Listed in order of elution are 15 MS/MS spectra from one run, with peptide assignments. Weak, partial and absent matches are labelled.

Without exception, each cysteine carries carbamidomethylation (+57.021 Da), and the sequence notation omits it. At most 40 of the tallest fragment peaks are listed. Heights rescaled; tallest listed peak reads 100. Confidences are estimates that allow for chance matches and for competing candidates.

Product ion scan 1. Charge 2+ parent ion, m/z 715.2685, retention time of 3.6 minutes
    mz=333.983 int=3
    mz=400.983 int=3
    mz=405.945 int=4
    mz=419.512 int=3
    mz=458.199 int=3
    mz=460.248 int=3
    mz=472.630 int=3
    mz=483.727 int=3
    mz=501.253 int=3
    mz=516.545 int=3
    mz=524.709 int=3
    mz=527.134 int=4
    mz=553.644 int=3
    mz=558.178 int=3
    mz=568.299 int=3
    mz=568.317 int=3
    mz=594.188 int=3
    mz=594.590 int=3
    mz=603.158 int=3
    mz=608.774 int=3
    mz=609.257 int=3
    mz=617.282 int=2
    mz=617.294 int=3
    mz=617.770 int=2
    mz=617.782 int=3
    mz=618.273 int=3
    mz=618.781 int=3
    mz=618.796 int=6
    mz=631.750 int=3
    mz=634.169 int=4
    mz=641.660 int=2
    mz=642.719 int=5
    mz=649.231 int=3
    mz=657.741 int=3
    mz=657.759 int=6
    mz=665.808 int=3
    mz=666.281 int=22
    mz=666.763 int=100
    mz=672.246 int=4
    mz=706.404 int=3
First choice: AMCY[+79.9663]FTNGTER (confidence 0.25); AMCYFT[+79.9663]NGTER (confidence 0.15); AMCYFTNGT[+79.9663]ER (confidence 0.15)
Localization is not certain.
Assigned peaks (best match):
- prec-H3PO4++, 666.28

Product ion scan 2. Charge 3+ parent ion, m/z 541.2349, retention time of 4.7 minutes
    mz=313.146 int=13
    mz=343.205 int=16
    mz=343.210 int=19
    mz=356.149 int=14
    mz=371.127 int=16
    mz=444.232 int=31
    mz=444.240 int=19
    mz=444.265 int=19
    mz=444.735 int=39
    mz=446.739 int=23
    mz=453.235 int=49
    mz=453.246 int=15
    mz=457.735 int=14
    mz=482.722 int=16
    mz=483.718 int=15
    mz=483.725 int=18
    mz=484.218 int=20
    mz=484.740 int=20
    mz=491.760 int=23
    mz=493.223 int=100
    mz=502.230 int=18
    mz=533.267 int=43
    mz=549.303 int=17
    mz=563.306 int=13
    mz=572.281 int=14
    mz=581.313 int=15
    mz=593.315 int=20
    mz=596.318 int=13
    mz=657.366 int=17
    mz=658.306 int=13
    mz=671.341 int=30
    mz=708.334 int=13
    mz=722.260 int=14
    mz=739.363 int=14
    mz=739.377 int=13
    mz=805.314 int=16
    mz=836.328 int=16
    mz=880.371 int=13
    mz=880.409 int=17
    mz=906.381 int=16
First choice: no peptide assigned

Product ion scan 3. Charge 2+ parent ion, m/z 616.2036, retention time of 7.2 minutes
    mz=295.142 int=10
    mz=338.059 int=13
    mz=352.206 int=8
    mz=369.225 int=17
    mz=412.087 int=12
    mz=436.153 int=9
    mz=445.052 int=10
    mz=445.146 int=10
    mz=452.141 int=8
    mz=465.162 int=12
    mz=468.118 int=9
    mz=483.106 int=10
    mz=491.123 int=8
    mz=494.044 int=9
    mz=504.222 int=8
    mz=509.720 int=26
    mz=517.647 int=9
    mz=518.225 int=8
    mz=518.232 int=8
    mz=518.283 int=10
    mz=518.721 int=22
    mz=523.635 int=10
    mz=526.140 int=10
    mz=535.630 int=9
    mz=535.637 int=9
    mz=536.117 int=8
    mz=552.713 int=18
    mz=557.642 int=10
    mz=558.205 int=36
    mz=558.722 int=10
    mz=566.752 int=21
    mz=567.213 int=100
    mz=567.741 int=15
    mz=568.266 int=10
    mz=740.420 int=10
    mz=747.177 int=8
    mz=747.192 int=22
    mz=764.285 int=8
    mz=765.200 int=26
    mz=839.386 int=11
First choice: HS[+79.9663]CSGSS[+79.9663]PPR (confidence 0.30); HSCS[+79.9663]GSS[+79.9663]PPR (confidence 0.15); HSCSGS[+79.9663]S[+79.9663]PPR (confidence 0.05); HS[+79.9663]CS[+79.9663]GSSPPR (confidence 0.05)
Localization is not certain.
Assigned peaks (best match):
- y3, 369.23
- prec-H3PO4++, 567.21
- b7-H3PO4, 765.20

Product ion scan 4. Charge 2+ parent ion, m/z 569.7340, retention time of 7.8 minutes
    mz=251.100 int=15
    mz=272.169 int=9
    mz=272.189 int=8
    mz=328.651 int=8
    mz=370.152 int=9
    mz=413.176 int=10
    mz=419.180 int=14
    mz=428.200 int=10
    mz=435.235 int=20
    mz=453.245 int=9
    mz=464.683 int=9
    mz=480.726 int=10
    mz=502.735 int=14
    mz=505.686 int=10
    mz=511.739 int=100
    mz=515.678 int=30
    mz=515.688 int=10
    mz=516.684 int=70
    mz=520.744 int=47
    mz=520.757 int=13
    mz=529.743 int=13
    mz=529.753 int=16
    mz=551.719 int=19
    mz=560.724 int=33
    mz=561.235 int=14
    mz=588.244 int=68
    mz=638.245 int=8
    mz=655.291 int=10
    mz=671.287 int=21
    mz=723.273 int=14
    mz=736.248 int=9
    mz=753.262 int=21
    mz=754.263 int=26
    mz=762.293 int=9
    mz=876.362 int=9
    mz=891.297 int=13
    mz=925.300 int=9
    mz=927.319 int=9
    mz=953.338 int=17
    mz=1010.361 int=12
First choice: KGPST[+79.9663]PY[+79.9663]TK (confidence 0.70); KGPS[+79.9663]TPY[+79.9663]TK (confidence 0.25)
Localization is not certain.
Assigned peaks (best match):
- b5-H3PO4, 453.25
- y8++, 505.69
- prec-H3PO4++, 520.74
- prec-H2O++, 560.72
- y4, 588.24
- y5-H3PO4, 671.29
- b7, 891.30
- y7, 953.34
- y8, 1010.36

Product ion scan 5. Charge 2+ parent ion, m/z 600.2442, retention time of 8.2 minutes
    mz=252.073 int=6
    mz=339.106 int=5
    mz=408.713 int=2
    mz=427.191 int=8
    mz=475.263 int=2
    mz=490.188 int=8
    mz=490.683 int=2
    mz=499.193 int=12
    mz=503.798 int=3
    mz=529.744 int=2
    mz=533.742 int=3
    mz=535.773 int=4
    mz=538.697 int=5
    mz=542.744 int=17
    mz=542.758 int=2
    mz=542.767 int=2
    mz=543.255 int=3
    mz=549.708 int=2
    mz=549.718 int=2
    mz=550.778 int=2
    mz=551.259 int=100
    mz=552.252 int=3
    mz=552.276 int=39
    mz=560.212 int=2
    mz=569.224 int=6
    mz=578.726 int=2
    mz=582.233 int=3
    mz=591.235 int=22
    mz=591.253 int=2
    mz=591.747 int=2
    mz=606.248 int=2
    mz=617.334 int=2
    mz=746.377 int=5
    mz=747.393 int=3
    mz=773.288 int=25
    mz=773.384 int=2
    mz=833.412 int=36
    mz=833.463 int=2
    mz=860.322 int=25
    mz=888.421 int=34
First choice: TTHSPY[+79.9663]EER (confidence 0.98)
Formula: C47H71N14O21P
Error: +6.9 ppm
Cleavages seen: 4 of 8
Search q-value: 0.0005
Assigned peaks:
- b4, 427.19
- y7-H2O++, 490.19
- y7-NH3++, 490.68
- y7++, 499.19
- y8++, 549.72
- prec-H2O++, 591.24
- y5, 773.29
- y6, 860.32

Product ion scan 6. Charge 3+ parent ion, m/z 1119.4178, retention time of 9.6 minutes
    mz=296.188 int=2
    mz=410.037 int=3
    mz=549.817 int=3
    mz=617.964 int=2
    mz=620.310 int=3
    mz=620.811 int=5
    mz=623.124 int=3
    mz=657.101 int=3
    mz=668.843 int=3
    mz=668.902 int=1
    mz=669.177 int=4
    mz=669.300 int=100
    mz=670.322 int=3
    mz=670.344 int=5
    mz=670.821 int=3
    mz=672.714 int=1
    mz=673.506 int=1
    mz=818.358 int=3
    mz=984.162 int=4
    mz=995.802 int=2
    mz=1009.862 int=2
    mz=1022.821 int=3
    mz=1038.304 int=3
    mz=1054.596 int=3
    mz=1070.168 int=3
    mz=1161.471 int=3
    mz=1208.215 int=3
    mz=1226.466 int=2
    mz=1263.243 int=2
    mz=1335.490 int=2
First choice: unassigned

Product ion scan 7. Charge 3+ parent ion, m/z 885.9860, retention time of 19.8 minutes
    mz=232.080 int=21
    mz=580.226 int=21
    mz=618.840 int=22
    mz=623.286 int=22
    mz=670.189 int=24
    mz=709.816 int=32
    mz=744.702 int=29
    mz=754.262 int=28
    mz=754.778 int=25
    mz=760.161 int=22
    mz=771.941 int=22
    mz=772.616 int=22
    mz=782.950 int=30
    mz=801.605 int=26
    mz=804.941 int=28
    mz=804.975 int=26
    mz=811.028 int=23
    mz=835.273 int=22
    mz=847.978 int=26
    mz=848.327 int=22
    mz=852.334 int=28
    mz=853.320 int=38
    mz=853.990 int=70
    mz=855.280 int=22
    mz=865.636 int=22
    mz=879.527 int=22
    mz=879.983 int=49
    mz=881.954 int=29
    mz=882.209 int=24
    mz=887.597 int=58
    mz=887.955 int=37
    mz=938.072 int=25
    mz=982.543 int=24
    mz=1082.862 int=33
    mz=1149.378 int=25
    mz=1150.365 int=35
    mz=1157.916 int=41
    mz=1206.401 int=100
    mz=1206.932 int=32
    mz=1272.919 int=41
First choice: IMSCS[+79.9663]PDTQCSRDHS[+79.9663]MEDPDK (confidence 0.20); IMSCSPDTQCS[+79.9663]RDHS[+79.9663]MEDPDK (confidence 0.10); IMSCS[+79.9663]PDTQCS[+79.9663]RDHSMEDPDK (confidence 0.10); IMSCS[+79.9663]PDT[+79.9663]QCSRDHSMEDPDK (confidence 0.05)
Localization is not certain.
Assigned peaks (best match):
- prec-H3PO4+++, 853.32
- prec-H2O+++, 879.98
- y17++, 1082.86
- b18++, 1149.38
- y19++, 1206.40

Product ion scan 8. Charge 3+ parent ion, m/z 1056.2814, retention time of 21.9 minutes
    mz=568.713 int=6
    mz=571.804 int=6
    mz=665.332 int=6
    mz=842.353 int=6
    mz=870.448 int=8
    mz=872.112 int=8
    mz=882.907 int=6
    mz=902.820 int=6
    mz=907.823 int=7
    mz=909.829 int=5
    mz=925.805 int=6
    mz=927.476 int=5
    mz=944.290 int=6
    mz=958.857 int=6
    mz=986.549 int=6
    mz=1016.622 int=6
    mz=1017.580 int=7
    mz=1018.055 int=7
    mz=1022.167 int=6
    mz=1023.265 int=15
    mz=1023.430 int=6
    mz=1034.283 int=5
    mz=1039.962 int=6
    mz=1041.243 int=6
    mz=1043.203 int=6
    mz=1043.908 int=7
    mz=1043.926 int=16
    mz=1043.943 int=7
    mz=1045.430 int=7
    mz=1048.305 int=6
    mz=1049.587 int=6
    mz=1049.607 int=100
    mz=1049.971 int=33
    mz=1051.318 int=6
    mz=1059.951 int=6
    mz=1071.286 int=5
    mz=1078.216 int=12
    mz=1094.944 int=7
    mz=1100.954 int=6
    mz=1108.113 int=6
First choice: unknown

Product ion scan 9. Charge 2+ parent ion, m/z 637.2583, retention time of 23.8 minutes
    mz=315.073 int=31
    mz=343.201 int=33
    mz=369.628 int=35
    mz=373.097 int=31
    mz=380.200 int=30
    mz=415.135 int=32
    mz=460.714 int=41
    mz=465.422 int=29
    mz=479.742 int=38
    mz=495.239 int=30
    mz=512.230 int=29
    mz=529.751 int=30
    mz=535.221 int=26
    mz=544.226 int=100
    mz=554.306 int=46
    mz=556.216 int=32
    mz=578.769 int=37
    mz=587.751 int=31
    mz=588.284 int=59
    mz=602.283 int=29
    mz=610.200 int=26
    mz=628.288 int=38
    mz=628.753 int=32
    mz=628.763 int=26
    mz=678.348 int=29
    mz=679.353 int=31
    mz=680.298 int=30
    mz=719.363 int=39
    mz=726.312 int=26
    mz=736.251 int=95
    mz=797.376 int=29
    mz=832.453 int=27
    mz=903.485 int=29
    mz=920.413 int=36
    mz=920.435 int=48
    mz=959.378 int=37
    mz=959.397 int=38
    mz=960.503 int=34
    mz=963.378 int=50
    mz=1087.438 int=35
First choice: FYVQGY[+79.9663]CTR (confidence 0.85)
Formula: C54H77N14O18PS
Error: +1.7 ppm
Cleavages seen: 2 of 8
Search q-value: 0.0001
Assigned peaks:
- prec-NH3++, 628.75
- y5, 736.25
- y7, 963.38

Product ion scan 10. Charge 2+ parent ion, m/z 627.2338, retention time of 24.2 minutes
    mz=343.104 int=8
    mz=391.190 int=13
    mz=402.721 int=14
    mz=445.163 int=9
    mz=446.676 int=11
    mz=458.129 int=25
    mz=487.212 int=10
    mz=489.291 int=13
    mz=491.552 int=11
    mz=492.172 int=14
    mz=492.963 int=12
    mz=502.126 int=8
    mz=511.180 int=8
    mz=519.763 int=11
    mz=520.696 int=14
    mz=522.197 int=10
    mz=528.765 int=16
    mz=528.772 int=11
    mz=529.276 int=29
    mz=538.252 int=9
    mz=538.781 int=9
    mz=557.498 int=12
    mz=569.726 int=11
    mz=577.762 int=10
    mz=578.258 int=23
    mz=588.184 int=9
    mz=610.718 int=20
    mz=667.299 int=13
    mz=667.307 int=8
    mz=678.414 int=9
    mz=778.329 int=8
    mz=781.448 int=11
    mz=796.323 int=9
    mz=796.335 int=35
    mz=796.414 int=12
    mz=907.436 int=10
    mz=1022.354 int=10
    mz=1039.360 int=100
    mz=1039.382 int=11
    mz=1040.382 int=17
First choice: DVY[+79.9663]EEFDEK (confidence 0.99)
Formula: C52H73N10O24P
Error: -0.5 ppm
Cleavages seen: 6 of 8
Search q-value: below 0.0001
Assigned peaks:
- y3, 391.19
- b3, 458.13
- int(Y[+79.9663]EE), 502.13
- y7-H2O++, 511.18
- y4, 538.25
- y8++, 569.73
- y5, 667.30
- y6-H2O, 778.33
- y6, 796.34
- y7-NH3, 1022.35
- y7, 1039.36

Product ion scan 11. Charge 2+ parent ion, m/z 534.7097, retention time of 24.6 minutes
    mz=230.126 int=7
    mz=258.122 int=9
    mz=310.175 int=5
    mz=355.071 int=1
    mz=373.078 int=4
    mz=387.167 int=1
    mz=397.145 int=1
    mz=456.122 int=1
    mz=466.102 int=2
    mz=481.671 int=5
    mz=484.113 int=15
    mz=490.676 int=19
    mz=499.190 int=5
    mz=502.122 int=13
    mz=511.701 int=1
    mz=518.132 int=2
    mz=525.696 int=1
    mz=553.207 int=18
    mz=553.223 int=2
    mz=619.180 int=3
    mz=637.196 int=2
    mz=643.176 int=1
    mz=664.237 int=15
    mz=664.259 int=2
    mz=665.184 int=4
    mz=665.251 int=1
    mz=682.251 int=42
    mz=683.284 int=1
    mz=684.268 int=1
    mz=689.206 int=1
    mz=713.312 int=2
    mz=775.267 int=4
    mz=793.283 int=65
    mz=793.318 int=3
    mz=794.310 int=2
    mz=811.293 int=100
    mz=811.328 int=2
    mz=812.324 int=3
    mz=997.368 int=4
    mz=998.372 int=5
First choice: AWEEY[+79.9663]YK (confidence 0.98)
Formula: C48H62N9O17P
Error: +4.4 ppm
Cleavages seen: 5 of 6
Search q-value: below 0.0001
Assigned peaks:
- a2, 230.13
- b2, 258.12
- y2, 310.18
- int(EY[+79.9663]-H2O), 355.07
- int(EY[+79.9663]), 373.08
- b3, 387.17
- y5-H2O++, 397.15
- int(EEY[+79.9663]-H2O), 484.11
- y6-NH3++, 490.68
- y6++, 499.19
- int(EEY[+79.9663]), 502.12
- prec-H2O++, 525.70
- y3, 553.21
- y4-H2O, 664.24
- int(EEY[+79.9663]Y), 665.18
- y4, 682.25
- y5-H2O, 793.28
- y5, 811.29
- y6, 997.37

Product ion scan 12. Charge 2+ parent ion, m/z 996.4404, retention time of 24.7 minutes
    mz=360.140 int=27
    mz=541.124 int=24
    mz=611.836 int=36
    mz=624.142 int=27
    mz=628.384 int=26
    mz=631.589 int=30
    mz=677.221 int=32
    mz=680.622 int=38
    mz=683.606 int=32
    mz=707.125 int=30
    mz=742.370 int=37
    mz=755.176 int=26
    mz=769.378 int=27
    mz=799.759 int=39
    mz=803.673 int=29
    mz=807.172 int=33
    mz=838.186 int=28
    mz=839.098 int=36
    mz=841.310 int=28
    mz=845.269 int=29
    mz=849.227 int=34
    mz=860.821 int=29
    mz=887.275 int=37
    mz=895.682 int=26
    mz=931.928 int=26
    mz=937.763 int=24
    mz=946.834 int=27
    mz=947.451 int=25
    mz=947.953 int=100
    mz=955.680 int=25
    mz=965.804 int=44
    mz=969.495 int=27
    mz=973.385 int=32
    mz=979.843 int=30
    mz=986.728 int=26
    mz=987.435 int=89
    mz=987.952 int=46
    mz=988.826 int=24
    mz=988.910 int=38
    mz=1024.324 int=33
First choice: ETEGADS[+79.9663]PRPEDSGIVPR (confidence 0.90)
Formula: C78H127N24O35P
Error: +1.5 ppm
Cleavages seen: 5 of 17
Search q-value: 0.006
Assigned peaks:
- b3, 360.14
- y11++, 611.84
- y6, 628.38
- y17++, 931.93
- prec-H3PO4++, 947.45
- y9, 969.50
- prec-H2O++, 987.44
- prec-NH3++, 987.95

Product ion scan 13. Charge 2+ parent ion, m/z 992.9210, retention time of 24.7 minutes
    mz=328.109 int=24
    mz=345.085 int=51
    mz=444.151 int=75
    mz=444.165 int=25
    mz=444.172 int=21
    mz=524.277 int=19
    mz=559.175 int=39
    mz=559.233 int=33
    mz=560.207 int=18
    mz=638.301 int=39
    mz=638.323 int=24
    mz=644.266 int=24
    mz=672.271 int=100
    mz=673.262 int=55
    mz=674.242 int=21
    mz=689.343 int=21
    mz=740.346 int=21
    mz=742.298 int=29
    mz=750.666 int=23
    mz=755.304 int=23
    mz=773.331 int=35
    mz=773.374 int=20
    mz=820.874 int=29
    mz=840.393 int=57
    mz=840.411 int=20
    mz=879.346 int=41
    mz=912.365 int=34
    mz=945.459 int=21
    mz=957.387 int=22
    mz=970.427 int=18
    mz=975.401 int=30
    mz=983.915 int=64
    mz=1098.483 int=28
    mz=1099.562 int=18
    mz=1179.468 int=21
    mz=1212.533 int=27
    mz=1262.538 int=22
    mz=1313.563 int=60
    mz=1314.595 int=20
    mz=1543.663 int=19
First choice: TY[+79.9663]VDLTNEETTDSTTSK (confidence 0.99)
Formula: C78H126N19O39P
Error: +3.9 ppm
Cleavages seen: 8 of 16
Assigned peaks:
- b2, 345.09
- b3, 444.15
- b4, 559.18
- y6, 638.30
- a5, 644.27
- b5, 672.27
- b6-H2O, 755.30
- y15++, 820.87
- y8, 840.39
- prec-H2O++, 983.92
- y10, 1098.48
- y11, 1212.53
- y12, 1313.56

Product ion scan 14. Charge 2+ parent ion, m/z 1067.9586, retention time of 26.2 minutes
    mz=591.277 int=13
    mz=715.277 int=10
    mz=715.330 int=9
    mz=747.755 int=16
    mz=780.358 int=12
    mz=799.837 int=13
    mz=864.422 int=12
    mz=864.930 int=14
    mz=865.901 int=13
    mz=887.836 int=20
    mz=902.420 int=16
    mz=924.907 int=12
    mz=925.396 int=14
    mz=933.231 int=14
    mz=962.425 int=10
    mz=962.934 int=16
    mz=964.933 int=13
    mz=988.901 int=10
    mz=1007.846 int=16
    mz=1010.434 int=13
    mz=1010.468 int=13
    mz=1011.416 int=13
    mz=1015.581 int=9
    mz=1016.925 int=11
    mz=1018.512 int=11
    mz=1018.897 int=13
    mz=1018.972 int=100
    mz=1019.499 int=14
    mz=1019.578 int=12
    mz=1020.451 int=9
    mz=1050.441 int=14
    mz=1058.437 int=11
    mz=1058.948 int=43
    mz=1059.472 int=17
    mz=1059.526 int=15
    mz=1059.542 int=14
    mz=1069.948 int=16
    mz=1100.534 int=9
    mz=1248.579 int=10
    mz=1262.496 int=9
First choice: ASESSKPWPDATYGTGS[+79.9663]ASR (confidence 0.25); ASESSKPWPDATYGTGSAS[+79.9663]R (confidence 0.25); ASESSKPWPDATYGT[+79.9663]GSASR (confidence 0.10)
Localization is not certain.
Assigned peaks (best match):
- y7, 715.28
- y8-H3PO4, 780.36
- prec-H3PO4++, 1018.97
- y10, 1050.44
- prec-H2O++, 1058.95
- y12, 1262.50

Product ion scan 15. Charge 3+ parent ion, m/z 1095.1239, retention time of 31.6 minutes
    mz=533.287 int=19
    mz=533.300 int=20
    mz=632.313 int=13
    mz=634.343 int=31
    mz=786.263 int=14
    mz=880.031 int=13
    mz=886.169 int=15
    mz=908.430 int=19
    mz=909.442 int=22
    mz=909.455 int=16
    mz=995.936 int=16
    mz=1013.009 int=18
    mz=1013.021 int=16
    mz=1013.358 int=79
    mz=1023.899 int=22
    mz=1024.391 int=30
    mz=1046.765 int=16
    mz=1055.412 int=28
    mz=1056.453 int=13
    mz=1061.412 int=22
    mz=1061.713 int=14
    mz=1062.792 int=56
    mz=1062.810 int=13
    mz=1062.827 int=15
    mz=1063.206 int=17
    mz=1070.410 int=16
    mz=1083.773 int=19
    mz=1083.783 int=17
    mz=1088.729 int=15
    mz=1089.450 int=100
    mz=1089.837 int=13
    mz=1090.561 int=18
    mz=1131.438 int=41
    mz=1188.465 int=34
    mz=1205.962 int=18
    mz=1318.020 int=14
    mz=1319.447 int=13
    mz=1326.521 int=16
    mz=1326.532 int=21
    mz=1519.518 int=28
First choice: no peptide assigned

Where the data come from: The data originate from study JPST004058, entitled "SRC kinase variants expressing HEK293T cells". Taxon: Homo sapiens. The sample: strain: HEK293T; material: cell lysate; extract: TiO2 phosphopeptide enrichment. The peptides result from digestion with trypsin.